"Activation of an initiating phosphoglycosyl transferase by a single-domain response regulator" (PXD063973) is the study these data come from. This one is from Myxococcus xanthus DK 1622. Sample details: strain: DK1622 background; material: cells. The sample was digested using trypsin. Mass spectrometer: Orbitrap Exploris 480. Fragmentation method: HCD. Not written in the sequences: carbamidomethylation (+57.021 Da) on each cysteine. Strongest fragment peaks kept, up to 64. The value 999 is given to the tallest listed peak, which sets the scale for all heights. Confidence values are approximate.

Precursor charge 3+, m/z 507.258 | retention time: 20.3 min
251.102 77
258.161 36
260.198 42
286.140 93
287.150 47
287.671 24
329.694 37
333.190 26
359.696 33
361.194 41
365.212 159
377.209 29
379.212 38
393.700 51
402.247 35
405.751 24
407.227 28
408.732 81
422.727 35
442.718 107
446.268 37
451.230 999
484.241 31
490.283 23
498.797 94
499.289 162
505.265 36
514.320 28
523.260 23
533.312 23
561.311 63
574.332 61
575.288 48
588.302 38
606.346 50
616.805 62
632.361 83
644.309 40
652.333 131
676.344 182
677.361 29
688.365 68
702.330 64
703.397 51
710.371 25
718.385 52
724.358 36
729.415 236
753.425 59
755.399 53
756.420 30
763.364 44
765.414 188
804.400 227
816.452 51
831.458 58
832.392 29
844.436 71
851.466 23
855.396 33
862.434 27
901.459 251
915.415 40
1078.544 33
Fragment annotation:
333.190,y3
446.268,y4
533.312,y5
763.364,y7
862.434,y8
286.140,b3
844.436,y8-H2O
702.330,y14-NH3++
Putative IDs:
#1 VADSSVVVDDSITGR | 0.90
Modifications: none; Chemical formula: C62H106N18O26; Bonds covered: 6 of 14; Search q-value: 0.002; Protein's organism: Myxococcus xanthus; Precursor neutral mass: 1518.752 Da; Residues whose order the peaks leave open: V1-D3, S4-V7, T13-R15